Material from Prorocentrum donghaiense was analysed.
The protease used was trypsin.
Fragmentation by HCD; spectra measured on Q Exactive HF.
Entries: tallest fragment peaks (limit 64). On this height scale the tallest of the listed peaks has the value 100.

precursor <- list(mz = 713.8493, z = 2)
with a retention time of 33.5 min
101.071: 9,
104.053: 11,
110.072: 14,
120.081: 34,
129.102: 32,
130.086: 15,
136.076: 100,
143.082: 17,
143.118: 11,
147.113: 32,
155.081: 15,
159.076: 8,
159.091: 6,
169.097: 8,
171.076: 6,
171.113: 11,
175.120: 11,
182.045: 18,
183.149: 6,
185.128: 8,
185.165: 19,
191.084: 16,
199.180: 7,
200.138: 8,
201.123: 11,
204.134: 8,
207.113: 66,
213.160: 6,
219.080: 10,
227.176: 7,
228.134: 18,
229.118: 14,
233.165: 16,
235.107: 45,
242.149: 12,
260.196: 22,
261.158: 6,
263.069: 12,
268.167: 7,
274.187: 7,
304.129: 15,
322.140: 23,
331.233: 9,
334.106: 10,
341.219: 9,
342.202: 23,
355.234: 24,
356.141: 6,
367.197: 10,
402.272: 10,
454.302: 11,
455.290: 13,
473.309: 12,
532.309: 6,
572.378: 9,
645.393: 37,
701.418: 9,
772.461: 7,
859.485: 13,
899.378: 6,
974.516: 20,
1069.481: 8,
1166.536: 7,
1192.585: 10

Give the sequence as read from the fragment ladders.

Converting the precursor at m/z 713.8493 (2+) to neutral mass gives 1425.684 Da.

y-ion series, C-terminus onward, starting at 19.018 (water plus a proton):
y1 147.113: +128.095 = K
y2 260.196: +113.083 = L/I
y3 331.233: +71.037 = A
y4 402.272: +71.039 = A
y5 473.309: +71.037 = A
y6 572.378: +99.069 = V
y7 701.418: +129.040 = a mass that would fit E
y8 772.461: +71.043 = A
y9 859.485: +87.024 = S
y10 974.516: +115.031 = D
y12 1192.585: +218.069 = a gap that may be A + M(+15.99), or M + S (this step gives no order)
Step from the last y ion to MH+: 234.11 = a gap that may be A + Y, or F + S, or H + P (this step gives no order)

Series: b; read from: N-terminus; start: a proton (1.007):
b2 235.107: +234.100 = a gap that may be A + Y, or F + S, or H + P (this step gives no order)
b3 322.140: +87.033 = S

From b 322.140, y 974.516 and the neutral mass: 131.04 = M

Together the steps give [234.100 Da]SMDSA[129.040 Da]VAAALK, with each open stretch written as its mass. L = Leu or Ile.

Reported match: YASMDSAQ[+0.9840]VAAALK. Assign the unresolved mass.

Gap 234.100 -> YA (234.100)
Gap 129.040 -> Q[+0.9840] (129.043)
The peptide's calculated mass is 1425.681 Da.

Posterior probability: 99%
Identified fragments:
104.053  Imm-M
129.102  y1-H2O
130.086  y1-NH3
136.076  Imm-Y
143.082  int(AA)
143.118  int(VA-CO)
147.113  y1
159.076  int(AS)
171.113  int(VA)
185.128  int(AL)
191.084  int(SM-CO)
201.123  int(Q[+0.9840]V-CO)
207.113  a2
219.080  int(SM)
229.118  int(Q[+0.9840]V)
235.107  b2
242.149  int(VAA)
260.196  y2
304.129  b3-H2O
322.140  b3
331.233  y3
334.106  int(SMD)
402.272  y4
473.309  y5
572.378  y6
701.418  y7
772.461  y8
859.485  y9
974.516  y10
1192.585  y12